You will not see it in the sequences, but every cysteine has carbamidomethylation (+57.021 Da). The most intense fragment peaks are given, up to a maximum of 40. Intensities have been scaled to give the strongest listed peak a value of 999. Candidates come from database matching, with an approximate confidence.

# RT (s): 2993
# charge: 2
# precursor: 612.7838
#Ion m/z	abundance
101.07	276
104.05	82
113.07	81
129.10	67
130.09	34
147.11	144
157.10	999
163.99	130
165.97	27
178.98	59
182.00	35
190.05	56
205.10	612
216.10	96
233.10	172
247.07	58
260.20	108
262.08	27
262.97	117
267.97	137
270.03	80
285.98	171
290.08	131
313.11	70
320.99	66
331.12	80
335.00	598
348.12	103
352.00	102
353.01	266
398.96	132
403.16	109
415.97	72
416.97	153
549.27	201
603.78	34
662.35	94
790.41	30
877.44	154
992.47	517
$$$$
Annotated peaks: 147.11 y1 | 260.20 y2 | 549.27 y4 | 662.35 y5 | 790.41 y6 | 877.44 y7 | 992.47 y8 | 233.10 b2 | 348.12 b3 | 129.10 y1-H2O | 130.09 y1-NH3 | 205.10 a2 | 603.78 precursor-H2O++ | 313.11 internal DSQ-H2O | 331.12 internal DSQ | 403.16 internal ICE | 101.07 imm(Q) | 104.05 imm(M)
Top candidate: TMDSQICELK (0.99)
Modified residues: only the fixed ones
Elemental formula: C49H85N13O19S2
Precursor mass error: +0.4 ppm
Bonds covered: 7 of 9
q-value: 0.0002
Organism: Brugia malayi

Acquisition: The biological material was derived from Brugia malayi. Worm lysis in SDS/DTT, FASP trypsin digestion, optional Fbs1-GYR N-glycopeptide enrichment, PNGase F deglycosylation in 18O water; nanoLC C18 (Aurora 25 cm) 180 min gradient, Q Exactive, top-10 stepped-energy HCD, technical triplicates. Sample conditions: material: whole worms; time: adult female; treatment: PNGase F deglycosylation in 18O water; extract: total tryptic peptides (no enrichment). enzyme=trypsin. Which instrument and fragmentation? Q Exactive and HCD.